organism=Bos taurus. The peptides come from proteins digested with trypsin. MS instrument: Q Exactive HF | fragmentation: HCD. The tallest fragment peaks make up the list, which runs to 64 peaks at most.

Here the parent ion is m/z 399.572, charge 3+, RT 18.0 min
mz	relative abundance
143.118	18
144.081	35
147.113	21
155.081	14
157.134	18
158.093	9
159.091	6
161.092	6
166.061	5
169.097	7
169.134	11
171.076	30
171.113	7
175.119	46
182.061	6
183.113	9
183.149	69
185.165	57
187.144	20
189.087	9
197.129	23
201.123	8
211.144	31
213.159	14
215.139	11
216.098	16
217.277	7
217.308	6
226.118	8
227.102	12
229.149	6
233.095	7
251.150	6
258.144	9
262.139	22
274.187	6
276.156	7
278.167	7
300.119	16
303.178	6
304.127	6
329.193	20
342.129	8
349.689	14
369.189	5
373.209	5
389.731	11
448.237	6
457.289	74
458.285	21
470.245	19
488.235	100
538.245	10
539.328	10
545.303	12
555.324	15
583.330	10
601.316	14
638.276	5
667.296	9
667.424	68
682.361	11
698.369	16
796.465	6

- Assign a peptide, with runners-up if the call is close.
  IVSTEPLPGRK
Assignment confidence: high, 99%

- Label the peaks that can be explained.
  147.113: y1 | 185.165: a2 | 213.159: b2 | 229.149: y4²⁺ | 389.731: y7-H2O²⁺ | 457.289: y4 | 667.424: y6 | 796.465: y7